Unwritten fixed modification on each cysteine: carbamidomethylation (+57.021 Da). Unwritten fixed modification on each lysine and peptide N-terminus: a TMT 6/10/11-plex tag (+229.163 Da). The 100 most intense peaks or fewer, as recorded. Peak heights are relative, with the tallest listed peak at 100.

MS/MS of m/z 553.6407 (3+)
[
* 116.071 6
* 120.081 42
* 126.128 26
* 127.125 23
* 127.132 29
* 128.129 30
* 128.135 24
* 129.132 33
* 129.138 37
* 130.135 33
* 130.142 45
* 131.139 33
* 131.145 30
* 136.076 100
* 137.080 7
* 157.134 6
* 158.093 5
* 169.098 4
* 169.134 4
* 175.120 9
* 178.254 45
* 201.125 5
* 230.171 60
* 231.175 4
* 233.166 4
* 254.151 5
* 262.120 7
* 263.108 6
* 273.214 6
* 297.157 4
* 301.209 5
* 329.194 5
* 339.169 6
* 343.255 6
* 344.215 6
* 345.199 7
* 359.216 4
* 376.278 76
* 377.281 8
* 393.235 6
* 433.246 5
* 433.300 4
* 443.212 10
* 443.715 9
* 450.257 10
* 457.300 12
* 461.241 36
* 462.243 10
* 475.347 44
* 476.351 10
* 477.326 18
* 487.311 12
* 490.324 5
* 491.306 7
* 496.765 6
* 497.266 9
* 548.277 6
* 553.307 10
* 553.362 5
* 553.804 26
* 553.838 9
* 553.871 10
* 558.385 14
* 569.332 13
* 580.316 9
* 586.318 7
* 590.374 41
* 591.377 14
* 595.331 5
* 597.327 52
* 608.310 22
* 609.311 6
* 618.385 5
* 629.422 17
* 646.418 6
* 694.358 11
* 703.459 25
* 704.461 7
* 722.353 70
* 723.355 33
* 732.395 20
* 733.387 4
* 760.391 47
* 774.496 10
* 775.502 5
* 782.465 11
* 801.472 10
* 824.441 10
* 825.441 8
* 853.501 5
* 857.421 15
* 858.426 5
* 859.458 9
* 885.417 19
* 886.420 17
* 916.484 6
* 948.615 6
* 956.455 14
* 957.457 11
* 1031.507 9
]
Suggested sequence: ACFNYALDVK
ID confidence: near certain, 99%
Next best: none close
Modifications: only the fixed ones; Elemental formula: C70[13C]8H121N15[15N]2O20S; Monoisotopic mass: 1657.8904 Da; Precursor error: +6.0 ppm; Bonds covered: 9 of 9; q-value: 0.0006; Source protein: Isocitrate dehydrogenase [NADP] (Dhaf_1523, B8FP50); Taxon: Desulfitobacterium hafniense; Observed mass: 1657.900 Da; Order not fixed by the main ion series: none
Peak annotations: imm F 120.081, tag reporter 126.128, tag reporter 127.125, tag reporter 127.132, tag reporter 128.129, tag reporter 128.135, tag reporter 129.132, tag reporter 129.138, tag reporter 130.135, tag reporter 130.142, tag reporter 131.139, tag reporter 131.145, imm Y 136.076, imm Y iso1 137.080, tag ion 230.171, tag ion iso1 231.175, internal FN 262.120, a1 273.214, b1 301.209, y1 376.278, y1 iso1 377.281, a2 433.246, b2 461.241, b2 iso1 462.243, y2 475.347, y2 iso1 476.351, a3 580.316, y3 590.374, y3 iso1 591.377, b3 608.310, b3 iso1 609.311, a4 694.358, y4 703.459, y4 iso1 704.461, b4 722.353, b4 iso1 723.355, y5 774.496, y5 iso1 775.502, a5 857.421, a5 iso1 858.426, b5 885.417, b5 iso1 886.420, b6 956.455, b6 iso1 957.457

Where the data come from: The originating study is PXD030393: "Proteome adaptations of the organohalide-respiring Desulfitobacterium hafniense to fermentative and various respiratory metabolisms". The sample was sourced from Desulfitobacterium hafniense DCB-2. Sample details: strain: DCB-2; material: cells; extract: OFF-Gel peptide fraction; fraction: 06. Protein cleavage by trypsin. The instrument was Orbitrap Fusion Lumos, and the fragmentation method was HCD.